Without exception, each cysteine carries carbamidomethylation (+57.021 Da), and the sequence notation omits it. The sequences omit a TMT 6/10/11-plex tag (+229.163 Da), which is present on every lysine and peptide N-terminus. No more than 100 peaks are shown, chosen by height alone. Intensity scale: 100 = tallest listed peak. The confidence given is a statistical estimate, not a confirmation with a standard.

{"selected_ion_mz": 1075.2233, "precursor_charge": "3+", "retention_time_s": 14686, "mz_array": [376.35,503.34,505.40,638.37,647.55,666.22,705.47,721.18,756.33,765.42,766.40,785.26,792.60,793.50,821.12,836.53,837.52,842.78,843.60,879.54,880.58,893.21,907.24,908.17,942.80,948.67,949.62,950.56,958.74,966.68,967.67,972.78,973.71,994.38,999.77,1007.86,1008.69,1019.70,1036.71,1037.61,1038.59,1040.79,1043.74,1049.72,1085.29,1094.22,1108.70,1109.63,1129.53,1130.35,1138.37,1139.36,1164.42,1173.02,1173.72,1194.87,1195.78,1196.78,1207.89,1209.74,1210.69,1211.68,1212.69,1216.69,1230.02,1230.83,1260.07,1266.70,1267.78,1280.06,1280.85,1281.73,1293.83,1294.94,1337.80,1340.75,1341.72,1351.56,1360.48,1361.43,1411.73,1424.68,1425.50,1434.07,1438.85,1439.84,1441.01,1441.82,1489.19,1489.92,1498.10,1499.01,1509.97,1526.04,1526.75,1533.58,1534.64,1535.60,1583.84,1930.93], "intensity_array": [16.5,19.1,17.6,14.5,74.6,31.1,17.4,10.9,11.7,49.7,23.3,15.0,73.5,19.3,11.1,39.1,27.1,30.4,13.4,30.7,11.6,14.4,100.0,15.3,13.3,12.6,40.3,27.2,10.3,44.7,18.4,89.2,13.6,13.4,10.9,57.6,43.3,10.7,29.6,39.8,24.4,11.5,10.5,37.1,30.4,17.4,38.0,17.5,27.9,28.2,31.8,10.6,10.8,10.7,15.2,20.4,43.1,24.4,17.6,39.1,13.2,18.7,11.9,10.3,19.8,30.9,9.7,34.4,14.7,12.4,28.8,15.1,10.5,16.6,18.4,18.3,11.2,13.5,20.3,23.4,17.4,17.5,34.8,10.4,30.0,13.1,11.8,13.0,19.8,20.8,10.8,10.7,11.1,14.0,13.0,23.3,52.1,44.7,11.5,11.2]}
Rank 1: LENHLATQASNSHITPQDLSMAMQK, 90%
Calculated monoisotopic mass: 3222.6531 Da | Precursor neutral mass: 3222.648 Da | Peptide ends: one end was not made by the enzyme
Assigned peaks: 376.35 -> y1, 836.53 -> b5, 972.78 -> b16^2, 1036.71 -> b17^2, 1037.61 -> y7, 1038.59 -> y7 M+1, 1085.29 -> b18-H2O^2, 1094.22 -> b18^2, 1108.70 -> y18^2, 1194.87 -> y20^2, 1207.89 -> b9, 1260.07 -> b21^2, 1280.85 -> y9, 1281.73 -> y9 M+1, 1424.68 -> b24^2

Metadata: The sample material stems from Mus musculus. Protease used: trypsin. Spectra were acquired by CID fragmentation; the instrument was Q Exactive. Fragment tolerance: 0.5 m/z.